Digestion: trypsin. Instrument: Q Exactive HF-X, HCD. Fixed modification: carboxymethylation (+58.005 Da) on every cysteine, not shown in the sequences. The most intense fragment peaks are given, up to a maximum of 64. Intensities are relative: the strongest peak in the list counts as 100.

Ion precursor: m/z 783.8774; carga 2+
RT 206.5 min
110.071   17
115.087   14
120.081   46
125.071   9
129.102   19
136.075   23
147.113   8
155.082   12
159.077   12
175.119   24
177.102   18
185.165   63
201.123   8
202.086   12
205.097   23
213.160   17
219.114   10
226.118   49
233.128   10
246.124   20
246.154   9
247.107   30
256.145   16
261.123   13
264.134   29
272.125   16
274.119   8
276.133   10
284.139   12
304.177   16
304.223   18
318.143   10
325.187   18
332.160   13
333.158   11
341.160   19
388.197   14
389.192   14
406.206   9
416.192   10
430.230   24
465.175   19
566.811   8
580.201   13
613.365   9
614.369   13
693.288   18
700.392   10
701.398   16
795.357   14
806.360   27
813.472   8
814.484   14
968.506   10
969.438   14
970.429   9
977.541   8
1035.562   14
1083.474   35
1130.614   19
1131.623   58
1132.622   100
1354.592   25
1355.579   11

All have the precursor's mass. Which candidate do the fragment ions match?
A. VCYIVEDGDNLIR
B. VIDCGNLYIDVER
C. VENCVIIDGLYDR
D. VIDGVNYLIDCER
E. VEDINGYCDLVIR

(D)

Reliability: 0.99
Identified fragments: Y immonium = 136.08, y1 = 175.12, a2 = 185.17, b2 = 213.16, int(DGV) = 272.13, y3 = 465.18, y4 = 580.20, y5 = 693.29, y6 = 806.36, y7 = 969.44, y8 = 1083.47, y11 = 1354.59